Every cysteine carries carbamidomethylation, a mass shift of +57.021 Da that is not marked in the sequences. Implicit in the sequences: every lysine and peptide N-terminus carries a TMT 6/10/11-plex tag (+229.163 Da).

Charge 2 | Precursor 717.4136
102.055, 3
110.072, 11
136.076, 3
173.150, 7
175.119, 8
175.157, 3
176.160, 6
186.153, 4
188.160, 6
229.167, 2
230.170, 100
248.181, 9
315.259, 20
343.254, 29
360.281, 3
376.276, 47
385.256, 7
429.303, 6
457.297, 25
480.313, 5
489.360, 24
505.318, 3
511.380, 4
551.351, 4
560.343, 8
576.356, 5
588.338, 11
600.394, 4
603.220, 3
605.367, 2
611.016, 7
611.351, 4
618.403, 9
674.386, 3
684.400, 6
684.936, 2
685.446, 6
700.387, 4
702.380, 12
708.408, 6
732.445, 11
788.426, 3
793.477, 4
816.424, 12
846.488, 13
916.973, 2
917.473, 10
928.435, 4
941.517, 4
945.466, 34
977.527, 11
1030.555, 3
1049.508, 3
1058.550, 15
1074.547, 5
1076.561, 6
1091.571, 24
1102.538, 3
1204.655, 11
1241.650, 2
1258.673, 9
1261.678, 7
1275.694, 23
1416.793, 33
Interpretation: LNMNNEIK (0.99)
Mods: only the fixed ones | Formula: C56[13C]8H110N14[15N]2O18S | Theoretical neutral mass: 1432.8114 Da | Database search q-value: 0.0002 | Precursor neutral mass: 1432.813 Da
Peak annotations: 102.055 immonium E, 230.170 intact tag, 315.259 a_1, 343.254 b_1, 376.276 y_1, 429.303 a_2, 457.297 b_2, 489.360 y_2, 560.343 a_3, 588.338 b_3, 600.394 y_3-H2O, 618.403 y_3, 674.386 a_4, 702.380 b_4, 708.408 parent-H2O 2+, 732.445 y_4, 788.426 a_5, 816.424 b_5, 846.488 y_5, 917.473 a_6, 928.435 b_6-NH3, 945.466 b_6, 977.527 y_6, 1030.555 a_7, 1058.550 b_7, 1074.547 y_7-NH3, 1091.571 y_7

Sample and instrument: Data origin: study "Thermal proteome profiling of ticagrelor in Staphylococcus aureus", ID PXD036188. Sample from Staphylococcus aureus. Recorded for this sample: tmt mix: ticagrelor doses and temperatures (2D thermal proteome profiling). Protein cleavage by trypsin. The instrument used was Q Exactive.